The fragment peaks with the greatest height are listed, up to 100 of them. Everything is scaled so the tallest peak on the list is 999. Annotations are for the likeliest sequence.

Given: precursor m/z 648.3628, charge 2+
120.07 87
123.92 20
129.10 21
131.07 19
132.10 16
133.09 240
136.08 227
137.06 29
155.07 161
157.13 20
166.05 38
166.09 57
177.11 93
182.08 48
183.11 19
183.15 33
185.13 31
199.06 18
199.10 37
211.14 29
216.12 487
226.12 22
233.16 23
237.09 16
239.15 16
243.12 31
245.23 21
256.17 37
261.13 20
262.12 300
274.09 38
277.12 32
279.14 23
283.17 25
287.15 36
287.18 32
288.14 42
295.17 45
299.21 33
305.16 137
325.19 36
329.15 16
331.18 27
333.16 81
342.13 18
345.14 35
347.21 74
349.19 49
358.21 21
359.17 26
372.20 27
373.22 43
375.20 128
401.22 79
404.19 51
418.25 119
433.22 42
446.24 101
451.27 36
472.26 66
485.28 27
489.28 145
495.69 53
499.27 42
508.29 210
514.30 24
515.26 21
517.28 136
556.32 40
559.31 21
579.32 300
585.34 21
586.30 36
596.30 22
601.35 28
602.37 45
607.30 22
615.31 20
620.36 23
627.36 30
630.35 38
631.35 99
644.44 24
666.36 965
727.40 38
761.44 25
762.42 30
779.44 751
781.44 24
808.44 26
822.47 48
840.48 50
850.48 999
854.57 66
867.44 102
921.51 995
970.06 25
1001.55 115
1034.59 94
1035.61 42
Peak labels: 132.10 [y(1)]; 295.17 [y(2)]; 451.27 [y(3)]; 508.29 [y(4)]; 579.32 [y(5)]; 666.36 [y(6)]; 779.44 [y(7)]; 850.48 [y(8)]; 921.51 [y(9)]; 1034.59 [y(10)]; 262.12 [b(3)]; 375.20 [b(4)]; 446.24 [b(5)]; 517.28 [b(6)]; 630.35 [b(7)]; 1001.55 [b(11)]; 761.44 [y(7)-H2O]; 762.42 [y(7)-NH3]; 499.27 [b(6)-H2O]; 347.21 [a(4)]; 418.25 [a(5)]; 489.28 [a(6)]; 157.13 [int. LA-CO]; 185.13 [int. LA]; 256.17 [int. LAA]; 372.20 [int. SAGR]; 136.08 [Y immonium]
Shortlist:
#1 GGFLAALSAGRYL | very high
Formula: C60H94N16O16 | Backbone bonds with an ion: 10 of 12 | Source protein: Free fatty acid receptor 1 (FFAR1, O14842) | Location: 94-106 | Taxon: Homo sapiens | Order taken from the database: G1-F3

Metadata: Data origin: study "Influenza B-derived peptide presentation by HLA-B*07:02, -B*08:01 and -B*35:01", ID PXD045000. The sample is from Homo sapiens. Sample details: strain: C1R.B*35:01; material: B-lymphoblastoid cells; genotype: transfected with HLA-B*35:01; treatment: uninfected; extract: HLA class I peptides immunopurified with W6/32 antibody; fraction: pool 7. There was no protease digestion in this experiment. Mass spectrometer used: Q Exactive.